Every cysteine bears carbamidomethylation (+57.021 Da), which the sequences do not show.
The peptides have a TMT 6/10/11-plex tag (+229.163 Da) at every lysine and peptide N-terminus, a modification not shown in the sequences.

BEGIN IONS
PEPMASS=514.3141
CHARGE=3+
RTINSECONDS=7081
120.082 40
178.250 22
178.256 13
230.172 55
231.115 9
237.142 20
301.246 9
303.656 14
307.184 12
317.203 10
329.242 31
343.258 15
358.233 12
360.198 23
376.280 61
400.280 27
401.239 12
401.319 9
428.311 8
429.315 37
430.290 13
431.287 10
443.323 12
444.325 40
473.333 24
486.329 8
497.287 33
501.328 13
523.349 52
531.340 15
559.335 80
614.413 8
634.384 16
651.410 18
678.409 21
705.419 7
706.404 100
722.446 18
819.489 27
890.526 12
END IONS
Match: ISEFLAQFK, probability 99%
PTMs: only the fixed ones
Elemental formula: C68[13C]8H119N13[15N]2O18
Error: +9.0 ppm
Explained intensity: 57%
Cleavages seen: 8 of 8
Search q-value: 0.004
Protein: PAS domain-containing protein (Dhaf_2274, B8FSU4)
Observed mass: 1539.920 Da
Order not fixed by the main ion series: none
Marked peaks:
376.280 → y1
523.349 → y2
651.410 → y3
722.446 → y4
343.258 → b1
430.290 → b2
559.335 → b3
706.404 → b4
819.489 → b5
890.526 → b6
634.384 → y3-17
705.419 → y4-17
531.340 → a3
678.409 → a4
120.082 → F immonium
230.172 → intact tag

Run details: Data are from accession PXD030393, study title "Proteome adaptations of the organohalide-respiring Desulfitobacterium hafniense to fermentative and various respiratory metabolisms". The sample derives from Desulfitobacterium hafniense DCB-2. The sample: strain: DCB-2; material: cells; extract: OFF-Gel peptide fraction; fraction: 07. Digestion: trypsin. Tandem mass spectra were obtained on Orbitrap Fusion Lumos by means of HCD fragmentation.